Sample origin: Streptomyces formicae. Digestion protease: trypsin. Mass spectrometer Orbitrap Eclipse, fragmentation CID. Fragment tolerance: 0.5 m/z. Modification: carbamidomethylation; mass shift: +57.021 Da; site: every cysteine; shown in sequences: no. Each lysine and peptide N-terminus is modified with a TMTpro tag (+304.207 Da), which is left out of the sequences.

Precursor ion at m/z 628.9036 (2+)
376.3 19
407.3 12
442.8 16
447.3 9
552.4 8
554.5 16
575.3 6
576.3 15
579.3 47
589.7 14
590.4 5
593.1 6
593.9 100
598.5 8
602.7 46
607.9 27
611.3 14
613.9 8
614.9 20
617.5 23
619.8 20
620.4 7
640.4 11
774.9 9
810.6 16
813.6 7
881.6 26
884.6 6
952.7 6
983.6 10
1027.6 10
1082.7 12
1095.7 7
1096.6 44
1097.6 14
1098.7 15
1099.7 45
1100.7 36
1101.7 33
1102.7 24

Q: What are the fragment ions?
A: [(640.4, "y6"), (810.6, "y8"), (881.6, "y9"), (376.3, "b1"), (447.3, "b2"), (617.5, "b4"), (813.6, "b6"), (884.6, "b7"), (983.6, "b8"), (1082.7, "b9"), (619.8, "parent-H2O²⁺")]

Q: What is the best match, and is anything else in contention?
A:
1. AAGLPVAVVR [confident]

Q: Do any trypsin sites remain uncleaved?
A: No.

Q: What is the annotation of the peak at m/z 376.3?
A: Identity of m/z 376.3: b1 - the first residue (A), charge 1+.

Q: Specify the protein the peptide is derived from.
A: Bifunctional F420 biosynthesis protein FbiB (fbiB, A0ABY3WXH3), residues 199 to 208.

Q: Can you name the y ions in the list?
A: y6, y8 and y9.